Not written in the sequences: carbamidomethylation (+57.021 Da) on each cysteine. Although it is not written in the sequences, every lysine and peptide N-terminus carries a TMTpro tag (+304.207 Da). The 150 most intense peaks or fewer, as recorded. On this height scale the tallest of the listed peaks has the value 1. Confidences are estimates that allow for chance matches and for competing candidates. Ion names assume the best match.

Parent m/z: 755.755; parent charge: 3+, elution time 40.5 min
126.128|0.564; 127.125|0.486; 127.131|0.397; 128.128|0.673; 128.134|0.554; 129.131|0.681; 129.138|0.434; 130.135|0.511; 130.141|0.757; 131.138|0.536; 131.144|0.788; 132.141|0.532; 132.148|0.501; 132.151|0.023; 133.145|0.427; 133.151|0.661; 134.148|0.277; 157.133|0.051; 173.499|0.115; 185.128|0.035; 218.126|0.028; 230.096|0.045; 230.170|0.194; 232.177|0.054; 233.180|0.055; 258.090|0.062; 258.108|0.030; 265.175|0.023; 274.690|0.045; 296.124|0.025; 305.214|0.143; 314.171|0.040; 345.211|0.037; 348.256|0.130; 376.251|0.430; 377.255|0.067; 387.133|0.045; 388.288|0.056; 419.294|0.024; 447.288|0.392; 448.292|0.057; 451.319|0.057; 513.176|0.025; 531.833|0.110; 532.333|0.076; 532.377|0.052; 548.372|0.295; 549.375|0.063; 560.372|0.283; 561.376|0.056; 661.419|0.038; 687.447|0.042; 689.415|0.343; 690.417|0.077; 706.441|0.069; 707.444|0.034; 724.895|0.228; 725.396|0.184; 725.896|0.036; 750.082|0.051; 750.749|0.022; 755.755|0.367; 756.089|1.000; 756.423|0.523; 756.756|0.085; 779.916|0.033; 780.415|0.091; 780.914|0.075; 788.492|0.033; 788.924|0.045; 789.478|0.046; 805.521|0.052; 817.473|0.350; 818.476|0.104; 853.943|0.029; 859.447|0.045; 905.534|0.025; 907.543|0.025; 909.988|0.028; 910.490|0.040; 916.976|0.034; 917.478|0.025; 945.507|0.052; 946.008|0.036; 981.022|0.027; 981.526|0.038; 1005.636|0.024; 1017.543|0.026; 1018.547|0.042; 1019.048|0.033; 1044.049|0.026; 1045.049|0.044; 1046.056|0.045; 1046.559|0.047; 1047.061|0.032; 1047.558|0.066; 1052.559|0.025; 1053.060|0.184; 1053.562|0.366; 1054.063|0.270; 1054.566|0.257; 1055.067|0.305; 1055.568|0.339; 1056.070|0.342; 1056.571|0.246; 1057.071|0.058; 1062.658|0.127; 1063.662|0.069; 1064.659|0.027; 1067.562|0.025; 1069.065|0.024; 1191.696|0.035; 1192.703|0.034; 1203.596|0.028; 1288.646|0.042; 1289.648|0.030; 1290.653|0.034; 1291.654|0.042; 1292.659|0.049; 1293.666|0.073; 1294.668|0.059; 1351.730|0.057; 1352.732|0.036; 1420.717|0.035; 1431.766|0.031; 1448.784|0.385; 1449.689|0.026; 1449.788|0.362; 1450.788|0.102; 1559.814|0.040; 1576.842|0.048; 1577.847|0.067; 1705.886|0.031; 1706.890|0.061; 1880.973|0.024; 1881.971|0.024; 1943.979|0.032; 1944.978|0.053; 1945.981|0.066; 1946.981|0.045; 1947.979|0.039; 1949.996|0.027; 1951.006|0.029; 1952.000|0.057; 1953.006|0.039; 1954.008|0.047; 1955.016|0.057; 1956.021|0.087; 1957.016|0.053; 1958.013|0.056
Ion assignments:
451.319 y(1)+
548.372 y(2)+
274.690 y(2)++
805.521 y(4)+
1005.636 y(6)+
1062.658 y(7)+
531.833 y(7)++
1191.696 y(8)+
1351.730 y(9)+
1448.784 y(10)+
724.895 y(10)++
1576.842 y(11)+
788.924 y(11)++
1705.886 y(12)+
909.988 y(13)++
945.507 y(14)++
376.251 b(1)+
447.288 b(2)+
560.372 b(3)+
689.415 b(4)+
817.473 b(5)+
1203.596 b(8)+
859.447 b(13)++
687.447 y(3)-NH3+
788.492 y(4)-NH3+
1431.766 y(10)-NH3+
1559.814 y(11)-NH3+
779.916 y(11)-H2O++
780.415 y(11)-NH3++
348.256 a(1)+
419.294 a(2)+
532.377 a(3)+
661.419 a(4)+
789.478 a(5)+
750.082 precursor-NH3+++
755.755 precursor+++
157.133 int(AL-CO)
185.128 int(AL)
230.096 int(PC-CO)
258.090 int(PC)
258.108 int(EQ)
314.171 int(ALE)
387.133 int(PCE)
305.214 cleaved tag
126.128 tag reporter
127.125 tag reporter
127.131 tag reporter
128.128 tag reporter
128.134 tag reporter
129.131 tag reporter
129.138 tag reporter
130.135 tag reporter
130.141 tag reporter
131.138 tag reporter
131.144 tag reporter
132.141 tag reporter
132.148 tag reporter
132.151 tag reporter
133.145 tag reporter
133.151 tag reporter
134.148 tag reporter
377.255 b(1)+ isotope
448.292 b(2)+ isotope
532.333 y(7)++ isotope
549.375 y(2)+ isotope
561.376 b(3)+ isotope
690.417 b(4)+ isotope
725.396 y(10)++ isotope
725.896 y(10)++ 2nd isotope
780.914 y(11)-NH3++ isotope
818.476 b(5)+ isotope
910.490 y(13)++ isotope
946.008 y(14)++ isotope
1063.662 y(7)+ isotope
1064.659 y(7)+ 2nd isotope
1192.703 y(8)+ isotope
1352.732 y(9)+ isotope
1449.788 y(10)+ isotope
1450.788 y(10)+ 2nd isotope
1577.847 y(11)+ isotope
1706.890 y(12)+ isotope
Best candidate: AALEQPCEGSLTRPK
Certainty: very high, 99%
Modified residues: only the fixed ones; Formula: C85[13C]14H167N23[15N]4O30S; Monoisotopic mass: 2264.2444 Da; Share of listed intensity explained: 70%; Backbone bonds with an ion: 12 of 14; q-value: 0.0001; Protein match: Complexin-2 (Cplx2, P84087); Measured neutral mass: 2264.243 Da

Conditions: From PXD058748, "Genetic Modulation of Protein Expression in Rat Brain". The sample analysed here came from Rattus norvegicus. Whole brain lysed in urea, Lys-C and trypsin digestion, 11-plex or 16-plex TMT labelling, offline basic reversed-phase fractionation, acidic LC-MS/MS on Orbitrap Fusion. Sample conditions: material: whole brain. The digestion used trypsin. The spectra come from Orbitrap Fusion, and fragmentation was by HCD.